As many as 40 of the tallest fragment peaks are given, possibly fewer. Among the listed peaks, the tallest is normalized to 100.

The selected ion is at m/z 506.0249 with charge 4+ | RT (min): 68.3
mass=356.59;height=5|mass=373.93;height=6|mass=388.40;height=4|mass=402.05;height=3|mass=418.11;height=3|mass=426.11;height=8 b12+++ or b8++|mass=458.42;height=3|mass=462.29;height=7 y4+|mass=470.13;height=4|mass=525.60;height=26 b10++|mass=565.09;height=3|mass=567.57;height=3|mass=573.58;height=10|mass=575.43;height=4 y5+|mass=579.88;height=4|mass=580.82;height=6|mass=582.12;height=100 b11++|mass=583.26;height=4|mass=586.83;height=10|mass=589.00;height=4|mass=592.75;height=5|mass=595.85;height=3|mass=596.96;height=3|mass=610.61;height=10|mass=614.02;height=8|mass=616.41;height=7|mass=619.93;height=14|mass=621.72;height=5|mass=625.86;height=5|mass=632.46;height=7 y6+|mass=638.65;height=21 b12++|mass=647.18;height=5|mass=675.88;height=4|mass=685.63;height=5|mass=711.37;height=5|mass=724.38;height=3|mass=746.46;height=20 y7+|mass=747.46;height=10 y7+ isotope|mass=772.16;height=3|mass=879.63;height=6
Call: GLKHDANNAQLLNGLKSVE 90%
Mods: none
Elemental formula: C86H145N27O29
Intensity explained: 56%
Bonds covered: 6 of 18

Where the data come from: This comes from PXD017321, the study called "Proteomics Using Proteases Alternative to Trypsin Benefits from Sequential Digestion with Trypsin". The sample under study is from Schizosaccharomyces pombe OY26. The sample: strain: oy26; material: whole cell lysate; extract: in-gel digest with GluC. Proteins were proteolysed with Glu-C. The instrument was LTQ Orbitrap Elite, and the fragmentation method was CID. Fragment tolerance: 0.5 m/z.